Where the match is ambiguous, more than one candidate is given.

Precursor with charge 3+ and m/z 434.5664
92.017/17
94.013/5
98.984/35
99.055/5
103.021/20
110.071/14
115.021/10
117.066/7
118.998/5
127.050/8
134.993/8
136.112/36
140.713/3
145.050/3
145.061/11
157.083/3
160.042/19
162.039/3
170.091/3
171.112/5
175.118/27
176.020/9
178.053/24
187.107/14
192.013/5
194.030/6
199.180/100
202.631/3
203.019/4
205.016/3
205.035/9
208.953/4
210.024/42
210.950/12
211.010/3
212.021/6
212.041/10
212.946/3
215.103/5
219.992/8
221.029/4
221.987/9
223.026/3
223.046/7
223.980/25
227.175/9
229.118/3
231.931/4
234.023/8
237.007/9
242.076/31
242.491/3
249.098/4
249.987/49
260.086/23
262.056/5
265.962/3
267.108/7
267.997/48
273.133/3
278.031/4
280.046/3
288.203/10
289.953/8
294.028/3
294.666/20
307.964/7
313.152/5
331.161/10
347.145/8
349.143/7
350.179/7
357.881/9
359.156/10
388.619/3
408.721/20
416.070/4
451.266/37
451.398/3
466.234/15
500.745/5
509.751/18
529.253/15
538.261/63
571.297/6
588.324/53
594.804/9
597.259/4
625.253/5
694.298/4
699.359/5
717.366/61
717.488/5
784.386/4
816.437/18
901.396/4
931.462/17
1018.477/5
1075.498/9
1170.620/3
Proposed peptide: LIGSDVEHYIR (very high, 99%)
Mods: none
Calculated monoisotopic mass: 1300.6776 Da
Share of listed intensity explained: 51%
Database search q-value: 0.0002
Measured neutral mass: 1300.677 Da
Ions assigned: 199.180 = a2; 538.261 = y9++; 717.366 = y5; 588.324 = y4; 451.266 = y3; 242.076 = int. GSD-H2O; 175.118 = y1; 260.086 = int. GSD; 294.666 = y4++; 408.721 = y6++; 509.751 = y8++; 816.437 = y6; 931.462 = y7; 466.234 = y7++; 529.253 = y9-H2O++; 110.071 = immonium H; 187.107 = int. DV-CO; 145.061 = int. GS; 359.156 = int. GSDV; 288.203 = y2; 594.804 = y10++; 227.175 = b2; 127.050 = int. GS-H2O; 267.108 = int. EH; 117.066 = int. GS-CO; 350.179 = y5-H2O++; 571.297 = y4-NH3; 699.359 = y5-H2O; 500.745 = y8-H2O++; 171.112 = int. IG; 215.103 = int. DV; 249.098 = int. EH-H2O; 229.118 = int. VE

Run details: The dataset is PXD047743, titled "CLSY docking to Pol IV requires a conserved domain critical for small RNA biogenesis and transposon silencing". Sample: Arabidopsis thaliana. The sample: material: flowers, immunoprecipitated. The enzyme used for digestion was trypsin. Spectra were acquired on Q Exactive.